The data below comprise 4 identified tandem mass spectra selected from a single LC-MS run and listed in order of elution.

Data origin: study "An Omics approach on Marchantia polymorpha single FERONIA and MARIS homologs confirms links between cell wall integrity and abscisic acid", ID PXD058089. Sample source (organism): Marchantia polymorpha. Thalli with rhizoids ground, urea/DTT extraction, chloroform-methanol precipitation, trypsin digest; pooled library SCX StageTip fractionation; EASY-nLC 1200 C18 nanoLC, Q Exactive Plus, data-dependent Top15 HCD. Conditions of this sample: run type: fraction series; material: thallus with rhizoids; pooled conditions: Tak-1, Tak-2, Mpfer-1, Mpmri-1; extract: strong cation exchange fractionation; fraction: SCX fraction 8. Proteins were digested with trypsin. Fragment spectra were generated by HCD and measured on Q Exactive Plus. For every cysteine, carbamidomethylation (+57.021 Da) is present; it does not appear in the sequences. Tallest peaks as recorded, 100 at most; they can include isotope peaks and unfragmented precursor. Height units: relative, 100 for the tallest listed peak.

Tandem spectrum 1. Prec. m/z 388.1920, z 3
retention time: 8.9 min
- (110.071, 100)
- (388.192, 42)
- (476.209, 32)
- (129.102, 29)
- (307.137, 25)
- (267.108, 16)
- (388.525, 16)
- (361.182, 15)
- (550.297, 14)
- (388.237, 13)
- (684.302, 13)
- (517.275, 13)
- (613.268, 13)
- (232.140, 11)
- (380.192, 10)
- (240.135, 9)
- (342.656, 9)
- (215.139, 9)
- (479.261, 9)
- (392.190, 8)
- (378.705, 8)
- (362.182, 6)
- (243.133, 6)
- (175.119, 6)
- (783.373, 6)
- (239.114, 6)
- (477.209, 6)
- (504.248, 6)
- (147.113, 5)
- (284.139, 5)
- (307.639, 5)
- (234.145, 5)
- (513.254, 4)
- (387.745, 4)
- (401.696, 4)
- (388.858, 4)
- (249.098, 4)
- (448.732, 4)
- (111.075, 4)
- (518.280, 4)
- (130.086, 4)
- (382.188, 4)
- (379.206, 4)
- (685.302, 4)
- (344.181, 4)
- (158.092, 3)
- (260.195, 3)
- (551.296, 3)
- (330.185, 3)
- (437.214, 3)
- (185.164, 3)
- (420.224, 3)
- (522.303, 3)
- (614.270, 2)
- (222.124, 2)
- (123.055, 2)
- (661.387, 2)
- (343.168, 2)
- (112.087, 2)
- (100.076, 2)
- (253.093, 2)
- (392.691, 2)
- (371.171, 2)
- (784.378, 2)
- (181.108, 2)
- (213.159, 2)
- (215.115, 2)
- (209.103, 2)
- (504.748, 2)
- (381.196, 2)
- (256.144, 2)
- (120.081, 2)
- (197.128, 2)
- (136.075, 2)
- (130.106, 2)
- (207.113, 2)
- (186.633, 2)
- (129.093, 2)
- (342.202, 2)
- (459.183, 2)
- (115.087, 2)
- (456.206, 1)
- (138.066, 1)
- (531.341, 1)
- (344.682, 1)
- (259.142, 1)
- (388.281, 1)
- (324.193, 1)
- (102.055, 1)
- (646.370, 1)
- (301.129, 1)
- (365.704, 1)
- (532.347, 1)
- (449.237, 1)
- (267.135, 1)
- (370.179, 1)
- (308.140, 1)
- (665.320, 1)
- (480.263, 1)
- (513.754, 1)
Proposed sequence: HEIVAHDEGR
Reliability: almost certain, 99%
Formula: C48H75N17O17
Explained intensity: 77%
Protein: SAP domain-containing protein (AXG93_4363s1020, A0A176W2N2)
Assigned peaks: 102.055 Imm-E, 110.071 Imm-H, 111.075 Imm-H isotope, 112.087 Imm-R-NH3, 158.092 y1-NH3, 175.119 y1, 181.108 int(AH-CO), 185.164 int(IV-CO), 209.103 int(AH), 213.159 int(IV), 215.115 y2-NH3, 215.139 int(EI-CO), 232.140 y2, 239.114 a2, 240.135 b4++, 243.133 int(EI), 249.098 b2-H2O, 253.093 int(HD), 267.108 b2, 307.137 y5++, 307.639 y5++ isotope, 308.140 y5++ 2nd isotope, 324.193 int(EIV-H2O), 342.202 int(EIV), 342.656 y6++, 343.168 y3-H2O, 344.181 b6++, 344.682 b6++ isotope, 361.182 y3, 362.182 y3 isotope, 380.192 b3, 381.196 b3 isotope, 382.188 prec-H2O+++, 388.192 prec+++, 388.525 prec+++ isotope, 388.858 prec+++ 2nd isotope, 392.190 y7++, 392.691 y7++ isotope, 401.696 b7++, 448.732 y8++, 449.237 y8++ isotope, 459.183 y4-NH3, 476.209 y4, 477.209 y4 isotope, 479.261 b4, 480.263 b4 isotope, 504.248 y9-H2O++, 504.748 y9-H2O++ isotope, 513.254 y9++, 513.754 y9++ isotope, 522.303 a5, 550.297 b5, 551.296 b5 isotope, 613.268 y5, 614.270 y5 isotope, 684.302 y6, 685.302 y6 isotope, 783.373 y7, 784.378 y7 isotope

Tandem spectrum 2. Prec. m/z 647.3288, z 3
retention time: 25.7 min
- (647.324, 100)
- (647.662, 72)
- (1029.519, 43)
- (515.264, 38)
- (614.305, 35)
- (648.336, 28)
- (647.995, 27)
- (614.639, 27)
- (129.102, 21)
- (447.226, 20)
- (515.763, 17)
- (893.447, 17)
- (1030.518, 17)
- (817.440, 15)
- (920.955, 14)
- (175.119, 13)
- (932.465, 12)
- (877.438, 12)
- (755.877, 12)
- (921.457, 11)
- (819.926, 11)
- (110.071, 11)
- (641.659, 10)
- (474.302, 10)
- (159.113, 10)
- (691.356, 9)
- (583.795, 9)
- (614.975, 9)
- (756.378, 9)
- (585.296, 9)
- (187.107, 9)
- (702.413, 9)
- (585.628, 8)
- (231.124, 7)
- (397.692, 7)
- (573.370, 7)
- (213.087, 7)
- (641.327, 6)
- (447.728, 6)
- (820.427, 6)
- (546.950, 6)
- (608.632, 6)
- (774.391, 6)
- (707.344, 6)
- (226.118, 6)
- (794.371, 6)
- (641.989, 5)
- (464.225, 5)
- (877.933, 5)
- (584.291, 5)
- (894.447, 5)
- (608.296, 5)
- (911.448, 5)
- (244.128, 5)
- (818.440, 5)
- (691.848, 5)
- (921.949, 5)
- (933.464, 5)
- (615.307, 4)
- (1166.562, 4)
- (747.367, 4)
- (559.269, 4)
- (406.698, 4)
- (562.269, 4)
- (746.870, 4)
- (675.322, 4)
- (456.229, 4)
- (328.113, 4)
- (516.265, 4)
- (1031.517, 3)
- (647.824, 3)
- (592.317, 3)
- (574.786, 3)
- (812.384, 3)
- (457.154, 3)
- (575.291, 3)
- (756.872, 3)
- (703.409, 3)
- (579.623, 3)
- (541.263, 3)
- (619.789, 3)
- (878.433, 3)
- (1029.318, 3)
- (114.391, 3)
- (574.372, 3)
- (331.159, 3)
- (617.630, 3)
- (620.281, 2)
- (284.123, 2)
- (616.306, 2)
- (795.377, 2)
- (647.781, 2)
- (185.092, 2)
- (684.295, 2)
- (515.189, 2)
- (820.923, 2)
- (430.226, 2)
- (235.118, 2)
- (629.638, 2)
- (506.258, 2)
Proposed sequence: VSDKESKHPDDEVTVVR
Reliability: almost certain, 99%
Formula: C81H134N24O31
Explained intensity: 82%
Protein: LysM domain-containing protein (AXG93_4448s1050, A0A176VD03)
Assigned peaks: 110.071 Imm-H, 159.113 a2, 175.119 y1, 185.092 int(PD-CO), 187.107 b2, 213.087 int(PD), 235.118 int(HP), 244.128 int(DK), 284.123 b3-H2O, 328.113 int(PDD), 331.159 int(SDK), 430.226 b4, 447.226 b8-H2O++, 447.728 b8-H2O++ isotope, 456.229 b8++, 457.154 int(PDDE), 474.302 y4, 506.258 y9-H2O++, 515.264 y9++, 515.763 y9++ isotope, 516.265 y9++ 2nd isotope, 541.263 b5-H2O, 546.950 y14+++, 559.269 b5, 562.269 b10++, 573.370 y5, 574.372 y5 isotope, 574.786 y10-H2O++, 575.291 y10-H2O++ isotope, 583.795 y10++, 585.296 y15+++, 585.628 y15+++ isotope, 614.305 y16+++, 614.639 y16+++ isotope, 614.975 y16+++ 2nd isotope, 615.307 y16+++ 3rd isotope, 619.789 b11++, 641.327 prec-H2O+++, 641.659 prec-NH3+++, 641.989 prec-NH3+++ isotope, 647.324 prec+++, 647.662 prec+++ isotope, 647.995 prec+++ 2nd isotope, 691.356 y12++, 702.413 y6, 746.870 y13-H2O++, 747.367 y13-NH3++, 755.877 y13++, 756.378 y13++ isotope, 774.391 b7, 817.440 y7, 818.440 y7 isotope, 819.926 y14++, 820.427 y14++ isotope, 820.923 y14++ 2nd isotope, 877.438 y15++, 877.933 y15++ isotope, 878.433 y15++ 2nd isotope, 893.447 b8-H2O, 894.447 b8-H2O isotope, 911.448 b8, 920.955 y16++, 921.457 y16++ isotope, 932.465 y8, 933.464 y8 isotope, 1029.519 y9, 1030.518 y9 isotope, 1031.517 y9 2nd isotope

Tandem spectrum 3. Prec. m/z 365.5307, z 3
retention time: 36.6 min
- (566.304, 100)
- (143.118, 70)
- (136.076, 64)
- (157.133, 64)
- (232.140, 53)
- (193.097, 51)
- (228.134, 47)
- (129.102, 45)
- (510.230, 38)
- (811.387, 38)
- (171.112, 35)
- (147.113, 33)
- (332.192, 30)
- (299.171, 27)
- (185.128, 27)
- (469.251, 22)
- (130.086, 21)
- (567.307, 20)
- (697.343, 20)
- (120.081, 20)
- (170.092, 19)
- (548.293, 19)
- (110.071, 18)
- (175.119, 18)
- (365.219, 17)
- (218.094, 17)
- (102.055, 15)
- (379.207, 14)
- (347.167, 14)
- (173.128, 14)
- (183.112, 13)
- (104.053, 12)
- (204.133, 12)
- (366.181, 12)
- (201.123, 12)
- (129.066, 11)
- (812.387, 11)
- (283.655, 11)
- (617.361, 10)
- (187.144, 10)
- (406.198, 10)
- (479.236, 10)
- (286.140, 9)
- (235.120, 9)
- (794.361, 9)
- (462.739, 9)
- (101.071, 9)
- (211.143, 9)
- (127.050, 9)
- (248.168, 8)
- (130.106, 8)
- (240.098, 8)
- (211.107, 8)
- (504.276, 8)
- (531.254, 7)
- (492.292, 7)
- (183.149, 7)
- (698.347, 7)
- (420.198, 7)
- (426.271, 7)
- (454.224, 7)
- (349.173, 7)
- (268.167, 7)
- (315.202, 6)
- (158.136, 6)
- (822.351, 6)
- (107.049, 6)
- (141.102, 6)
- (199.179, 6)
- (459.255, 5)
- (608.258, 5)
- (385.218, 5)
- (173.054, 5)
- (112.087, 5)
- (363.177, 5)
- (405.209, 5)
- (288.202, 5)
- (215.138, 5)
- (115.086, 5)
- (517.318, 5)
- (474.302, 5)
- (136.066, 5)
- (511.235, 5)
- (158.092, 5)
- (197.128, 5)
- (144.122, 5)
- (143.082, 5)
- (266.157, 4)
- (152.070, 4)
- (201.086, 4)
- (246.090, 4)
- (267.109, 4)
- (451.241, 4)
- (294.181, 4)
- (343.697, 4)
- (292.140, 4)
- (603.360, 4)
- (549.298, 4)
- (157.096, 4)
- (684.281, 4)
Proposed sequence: VALNMPHGAGK
Reliability: almost certain, 99%
Formula: C47H79N15O13S
Explained intensity: 41%
Assigned peaks: 104.053 Imm-M, 110.071 Imm-H, 129.102 y1-H2O, 130.086 y1-NH3, 130.106 y1-H2O isotope, 143.118 a2, 144.122 a2 isotope, 147.113 y1, 171.112 b2, 204.133 y2, 283.655 y6++, 292.140 int(PHG), 299.171 int(ALN), 332.192 y4, 349.173 y7++, 363.177 int(PHGA), 406.198 y8++, 420.198 int(PHGAG), 454.224 y9-NH3++, 462.739 y9++, 469.251 y5, 566.304 y6, 567.307 y6 isotope, 697.343 y7, 698.347 y7 isotope, 794.361 y8-NH3, 811.387 y8, 812.387 y8 isotope

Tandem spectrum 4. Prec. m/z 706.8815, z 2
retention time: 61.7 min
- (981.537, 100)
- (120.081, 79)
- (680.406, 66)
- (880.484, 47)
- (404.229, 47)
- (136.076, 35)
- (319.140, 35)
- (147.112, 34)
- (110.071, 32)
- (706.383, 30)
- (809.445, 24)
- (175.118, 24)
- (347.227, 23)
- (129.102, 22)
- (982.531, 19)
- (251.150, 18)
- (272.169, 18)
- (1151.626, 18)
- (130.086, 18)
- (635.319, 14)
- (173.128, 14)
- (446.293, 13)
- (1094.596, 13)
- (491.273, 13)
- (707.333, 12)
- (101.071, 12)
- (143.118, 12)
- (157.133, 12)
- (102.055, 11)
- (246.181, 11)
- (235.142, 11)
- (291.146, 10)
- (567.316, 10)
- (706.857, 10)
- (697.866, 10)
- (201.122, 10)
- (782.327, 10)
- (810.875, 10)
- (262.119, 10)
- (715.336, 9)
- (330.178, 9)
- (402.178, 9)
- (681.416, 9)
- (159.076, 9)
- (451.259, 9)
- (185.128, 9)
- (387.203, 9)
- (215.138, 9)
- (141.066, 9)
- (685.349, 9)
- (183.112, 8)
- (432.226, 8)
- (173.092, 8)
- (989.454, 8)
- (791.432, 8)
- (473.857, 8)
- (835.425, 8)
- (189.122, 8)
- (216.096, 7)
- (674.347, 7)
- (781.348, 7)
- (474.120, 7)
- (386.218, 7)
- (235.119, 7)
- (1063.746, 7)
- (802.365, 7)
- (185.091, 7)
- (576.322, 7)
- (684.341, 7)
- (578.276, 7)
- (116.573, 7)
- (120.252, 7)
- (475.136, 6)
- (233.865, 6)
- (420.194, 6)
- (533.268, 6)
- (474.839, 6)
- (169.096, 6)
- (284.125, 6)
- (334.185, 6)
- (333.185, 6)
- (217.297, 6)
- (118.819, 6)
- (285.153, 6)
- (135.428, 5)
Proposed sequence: GGFGLTAEPHVTVK
Reliability: almost certain, 99%
Formula: C64H101N17O19
Explained intensity: 59%
Assigned peaks: 102.055 Imm-E, 110.071 Imm-H, 120.081 Imm-F, 129.102 y1-H2O, 130.086 y1-NH3, 147.112 y1, 173.092 int(TA), 173.128 int(VT-CO), 183.112 int(VT-H2O), 201.122 int(VT), 215.138 int(LT), 235.119 int(PH), 246.181 y2, 262.119 b3, 291.146 a4, 319.140 b4, 334.185 int(PHV), 347.227 y3, 404.229 a5, 432.226 b5, 446.293 y4, 491.273 y9++, 533.268 b6, 567.316 y11-H2O++, 576.322 y11++, 680.406 y6, 697.866 prec-H2O++, 715.336 b8-H2O, 791.432 y7-H2O, 809.445 y7, 880.484 y8, 981.537 y9, 1094.596 y10, 1151.626 y11